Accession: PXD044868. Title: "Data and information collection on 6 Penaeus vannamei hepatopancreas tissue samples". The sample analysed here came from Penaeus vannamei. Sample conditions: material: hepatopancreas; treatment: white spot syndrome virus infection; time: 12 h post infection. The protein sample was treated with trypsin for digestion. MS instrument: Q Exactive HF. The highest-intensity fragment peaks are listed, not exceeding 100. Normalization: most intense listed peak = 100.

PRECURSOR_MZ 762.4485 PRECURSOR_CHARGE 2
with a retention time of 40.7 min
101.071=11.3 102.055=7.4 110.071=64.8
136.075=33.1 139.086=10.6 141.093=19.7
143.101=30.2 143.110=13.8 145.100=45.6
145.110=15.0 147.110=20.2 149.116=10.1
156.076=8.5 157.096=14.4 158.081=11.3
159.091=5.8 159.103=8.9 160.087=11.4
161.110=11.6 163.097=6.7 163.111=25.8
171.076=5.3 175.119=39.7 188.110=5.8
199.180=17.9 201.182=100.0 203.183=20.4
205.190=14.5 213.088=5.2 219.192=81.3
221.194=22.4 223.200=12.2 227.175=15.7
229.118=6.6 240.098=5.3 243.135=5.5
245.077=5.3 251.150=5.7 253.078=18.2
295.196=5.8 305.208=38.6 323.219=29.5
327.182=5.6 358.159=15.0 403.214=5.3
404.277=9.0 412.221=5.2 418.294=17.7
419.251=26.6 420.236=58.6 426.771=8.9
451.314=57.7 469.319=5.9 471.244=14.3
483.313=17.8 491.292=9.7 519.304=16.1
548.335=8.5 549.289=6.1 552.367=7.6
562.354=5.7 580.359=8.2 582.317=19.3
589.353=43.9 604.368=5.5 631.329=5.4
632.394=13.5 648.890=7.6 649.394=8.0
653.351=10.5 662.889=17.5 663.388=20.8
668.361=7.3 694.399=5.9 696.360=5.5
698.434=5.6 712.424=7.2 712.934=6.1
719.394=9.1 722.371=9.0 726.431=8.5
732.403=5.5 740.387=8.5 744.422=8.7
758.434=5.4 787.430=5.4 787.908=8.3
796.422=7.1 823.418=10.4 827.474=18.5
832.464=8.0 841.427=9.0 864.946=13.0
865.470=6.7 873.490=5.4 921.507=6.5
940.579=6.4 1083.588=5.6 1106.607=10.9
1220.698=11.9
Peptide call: LIEDLITSSTK[+304.2054]
Reliability: 85%
Formula: C60[13C]7H118N15[15N]O23; Theoretical neutral mass: 1522.8761 Da; Error: +4.2 ppm; Protein match: Ribosome maturation protein SBDS (C7M84_024918, A0A3R7QXH6); Organism: Penaeus vannamei; Measured neutral mass: 1522.882 Da
Peak assignments: 451.31 -> y1+; 827.47 -> y5+; 199.18 -> a2+; 227.18 -> b2+; 471.24 -> b4+; 726.43 -> y4+; 552.37 -> y2+; 102.06 -> E immonium; 940.58 -> y6+